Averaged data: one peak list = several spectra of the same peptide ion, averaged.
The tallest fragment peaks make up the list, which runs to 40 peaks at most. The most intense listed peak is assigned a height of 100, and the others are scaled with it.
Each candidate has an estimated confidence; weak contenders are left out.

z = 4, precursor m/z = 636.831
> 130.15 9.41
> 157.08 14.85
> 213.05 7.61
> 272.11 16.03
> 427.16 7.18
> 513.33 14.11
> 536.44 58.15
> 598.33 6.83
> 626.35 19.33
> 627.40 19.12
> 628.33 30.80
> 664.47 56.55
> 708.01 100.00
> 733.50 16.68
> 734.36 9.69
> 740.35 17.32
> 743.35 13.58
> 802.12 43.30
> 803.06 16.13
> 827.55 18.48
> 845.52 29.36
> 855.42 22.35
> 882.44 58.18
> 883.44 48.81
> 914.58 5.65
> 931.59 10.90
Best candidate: KALEIAGGDSTSSQQSVQEVTRPR
Assignment confidence: probable, 90%
Formula: C104H178N34O40; Calculated monoisotopic mass: 2543.2940 Da; Cleavages seen: 9 of 23
Labelled peaks:
* 157.08 = y1-H2O+ or b3++
* 272.11 = y2+
* 513.33 = b11-H2O++
* 536.44 = y9++
* 598.33 = a6+
* 626.35 = b6+
* 628.33 = y5+
* 664.47 = y11++ or b14-H2O++
* 708.01 = y12++
* 740.35 = b8+
* 802.12 = y14++
* 845.52 = y15++
* 855.42 = b9+
* 914.58 = a10+
* 931.59 = y17++

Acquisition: This sample is of Zea mays origin. Note that fragmentation was by HCD. Fragments were measured at unit resolution, so match them within 0.5 m/z.